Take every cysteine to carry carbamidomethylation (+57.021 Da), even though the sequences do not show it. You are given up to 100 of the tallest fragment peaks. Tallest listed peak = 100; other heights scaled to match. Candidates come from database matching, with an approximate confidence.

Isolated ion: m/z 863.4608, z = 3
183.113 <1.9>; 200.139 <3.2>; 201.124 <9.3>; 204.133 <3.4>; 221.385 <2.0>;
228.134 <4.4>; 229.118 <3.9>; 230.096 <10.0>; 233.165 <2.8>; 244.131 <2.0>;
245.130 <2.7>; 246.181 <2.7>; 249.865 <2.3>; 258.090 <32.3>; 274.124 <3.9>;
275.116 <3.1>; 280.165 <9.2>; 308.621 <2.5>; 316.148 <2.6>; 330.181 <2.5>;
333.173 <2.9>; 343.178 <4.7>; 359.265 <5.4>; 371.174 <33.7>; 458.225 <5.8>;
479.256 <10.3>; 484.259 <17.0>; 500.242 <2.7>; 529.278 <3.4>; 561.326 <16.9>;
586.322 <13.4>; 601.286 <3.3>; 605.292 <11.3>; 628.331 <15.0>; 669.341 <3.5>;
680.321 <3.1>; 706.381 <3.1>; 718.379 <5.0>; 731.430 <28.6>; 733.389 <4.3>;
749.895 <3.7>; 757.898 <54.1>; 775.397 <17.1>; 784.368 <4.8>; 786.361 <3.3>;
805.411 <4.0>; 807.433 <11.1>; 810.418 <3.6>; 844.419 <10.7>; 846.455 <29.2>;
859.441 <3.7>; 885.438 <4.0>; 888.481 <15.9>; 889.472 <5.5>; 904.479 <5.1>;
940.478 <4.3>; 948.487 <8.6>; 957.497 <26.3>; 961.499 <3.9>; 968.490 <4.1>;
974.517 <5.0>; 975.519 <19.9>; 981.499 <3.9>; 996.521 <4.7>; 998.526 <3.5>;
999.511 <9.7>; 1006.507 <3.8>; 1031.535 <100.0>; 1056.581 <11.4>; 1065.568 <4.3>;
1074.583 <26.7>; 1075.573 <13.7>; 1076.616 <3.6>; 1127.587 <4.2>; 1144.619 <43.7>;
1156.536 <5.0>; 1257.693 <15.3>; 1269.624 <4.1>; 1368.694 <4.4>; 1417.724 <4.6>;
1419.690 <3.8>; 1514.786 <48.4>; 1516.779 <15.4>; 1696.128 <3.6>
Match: GIKDDVFLSVPCILGQN[Deamidated]GISDLVK (confidence 0.99)
Share of listed intensity explained: 74% | Backbone bonds with an ion: 15 of 23 | Protein: L-lactate dehydrogenase A chain (LDHA, P00338) | Protein positions: 282-305 | Organism: Homo sapiens | Measured neutral mass: 2587.361 Da | Residues whose order the peaks leave open: G1-V6, G18-I19, S20-D21, V23-K24
Explained peaks: 1031.535 y10, 757.898 y14^2+, 1514.786 y14, 1144.619 y11, 371.174 int(PCI), 258.090 int(PC), 846.455 y8, 731.430 y7, 1074.583 b10, 957.497 b9-18, 975.519 b9, 775.397 b7, 484.259 int(PCIL), 561.326 y5, 888.481 b8, 1257.693 y12, 628.331 b6, 586.322 b11^2+, 1056.581 b10-18, 807.433 y15^2+, 479.256 b9-18^2+, 230.096 int(PC-28), 201.124 int(LS), 458.225 int(KDDV), 359.265 y3, 974.517 y9, 1417.724 y13, 1127.587 y11-17, 274.124 int(CI), 229.118 int(DL), 669.341 int(PCILGQ), 529.278 b10-17^2+, 246.181 y2, 316.148 int(ISD), 244.131 int(KD), 183.113 int(LS-18)

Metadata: The sample derives from Homo sapiens. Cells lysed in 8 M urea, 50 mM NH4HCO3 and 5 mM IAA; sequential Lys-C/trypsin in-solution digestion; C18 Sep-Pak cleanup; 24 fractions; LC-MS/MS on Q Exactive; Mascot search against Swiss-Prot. The sample: run type: fraction series; strain: Hep3B; material: cells; health: hepatocellular carcinoma; method: Q Exactive, data-dependent LC-MS/MS; fraction: fraction 14. Fragmentation mode: HCD.